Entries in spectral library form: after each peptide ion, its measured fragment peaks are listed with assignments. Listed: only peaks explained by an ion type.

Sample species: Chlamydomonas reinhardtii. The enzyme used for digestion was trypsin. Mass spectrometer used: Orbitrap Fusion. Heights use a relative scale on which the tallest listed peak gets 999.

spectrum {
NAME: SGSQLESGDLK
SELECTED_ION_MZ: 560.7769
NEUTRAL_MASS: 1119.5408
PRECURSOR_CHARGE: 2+
mz	height	Ion
761.405	999	y7
648.320	356	y6
630.304	285	y6-H2O
519.278	467	y5
260.196	410	y2
232.094	314	b3
147.113	476	y1
145.061	242	b2
129.102	270	y1-H2O
101.071	391	imm(Q)
86.097	493	imm(L/I)
}
How sure: secure

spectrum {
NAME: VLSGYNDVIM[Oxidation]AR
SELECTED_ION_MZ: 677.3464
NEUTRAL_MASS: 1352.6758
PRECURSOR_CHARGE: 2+
mz	height	Ion
1141.526	611	y10
1077.530	999	y10-CH4SO
1054.486	150	y9
990.494	161	y9-CH4SO
834.404	382	y7
770.412	365	y7-CH4SO
720.368	347	y6
605.340	121	y5
541.346	144	y5-CH4SO
506.274	422	y4
308.122	110	internal-SGY
213.160	508	b2
201.124	85	internal-LS
185.164	863	a2
175.119	98	y1
136.075	542	imm(Y)
}
How sure: secure

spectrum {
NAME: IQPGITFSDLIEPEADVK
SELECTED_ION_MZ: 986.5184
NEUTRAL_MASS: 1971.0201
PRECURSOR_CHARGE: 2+
mz	height	Ion
1730.875	501	y16
1463.740	647	y13
1362.674	320	y12
1215.605	370	y11
1128.571	292	y10
1013.550	313	y9
900.468	296	y8
865.939	550	y16++
787.381	617	y7
769.372	109	y7-H2O
658.342	999	y6
640.336	87	y6-H2O
516.281	100	internal-PGITF
498.275	66	y9-H2O++
432.248	132	y4
413.165	288	internal-PEAD
369.213	121	internal-PGIT
361.207	76	y3
268.165	449	internal-PGI
246.180	268	y2
242.151	430	b2
225.123	62	b2-NH3
155.082	443	internal-PG
147.113	61	y1
}
How sure: secure